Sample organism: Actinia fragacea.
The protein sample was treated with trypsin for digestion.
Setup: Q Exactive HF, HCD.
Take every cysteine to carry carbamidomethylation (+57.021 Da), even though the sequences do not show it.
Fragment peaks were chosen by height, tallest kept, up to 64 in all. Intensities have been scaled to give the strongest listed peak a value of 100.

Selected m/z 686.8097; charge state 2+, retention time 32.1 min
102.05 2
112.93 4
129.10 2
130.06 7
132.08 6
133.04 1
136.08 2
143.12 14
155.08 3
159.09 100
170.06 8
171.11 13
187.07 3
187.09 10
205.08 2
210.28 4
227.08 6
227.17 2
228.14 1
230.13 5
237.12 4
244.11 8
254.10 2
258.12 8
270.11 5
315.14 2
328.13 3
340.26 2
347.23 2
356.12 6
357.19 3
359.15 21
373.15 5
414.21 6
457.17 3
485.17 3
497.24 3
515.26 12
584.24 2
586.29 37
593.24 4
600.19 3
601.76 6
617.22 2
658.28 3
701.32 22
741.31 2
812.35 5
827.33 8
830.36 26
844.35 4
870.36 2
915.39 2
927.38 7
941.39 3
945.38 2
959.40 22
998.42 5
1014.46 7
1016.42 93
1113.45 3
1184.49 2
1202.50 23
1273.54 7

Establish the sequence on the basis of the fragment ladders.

Neutral precursor mass: 1371.605 Da, from m/z 686.8097 at charge 2+.

y ladder (C-terminus first), start = water + proton (19.018):
y ion 205.08: +186.06 = tentatively W, or A + D, or E + G, order unknown
y ion 359.15: +154.07 = tentatively G + P, order unknown
y ion 515.26: +156.11 = R
y ion 586.29: +71.03 = A
y ion 701.32: +115.03 = D
y ion 830.36: +129.04 = E
y ion 959.40: +129.04 = E
y ion 1016.42: +57.02 = G
y ion 1202.50: +186.08 = W
y ion 1273.54: +71.04 = A
From: last y ion; to: whole peptide (MH+); difference: 99.07 = V

b series from the N-terminal end, starting value H+ (1.007):
b2 171.11: +170.10 = tentatively A + V, or G + L/I, order unknown
b3 357.19: +186.08 = W
b4 414.21: +57.02 = G
b ion 1014.46: +600.25 = an unread stretch

Sequence with mass gaps: VAWGEEDAR(154.07 Da)(186.06 Da).

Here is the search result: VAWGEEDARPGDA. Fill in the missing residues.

154.07 = PG (calculated 154.074)
186.06 = DA (calculated 186.064)
Whole peptide: calculated 1371.606 Da, measured 1371.605.

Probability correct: 99%
What each peak is:
205.08: y2
359.15: y4
515.26: y5
586.29: y6
701.32: y7
830.36: y8
959.40: y9
1016.42: y10
1202.50: y11
601.76: y11^2
1273.54: y12
171.11: b2
357.19: b3
414.21: b4
1014.46: b9
187.07: y2-H2O
497.24: y5-H2O
812.35: y8-H2O
941.39: y9-H2O
998.42: y10-H2O
1184.49: y11-H2O
593.24: y11-NH3^2
143.12: a2
155.08: internal PG
228.14: internal AR
230.13: internal AW-CO
244.11: internal WG
258.12: internal AW
270.11: internal PGD
315.14: internal AWG
373.15: internal WGE
102.05: imm. E
159.09: imm. W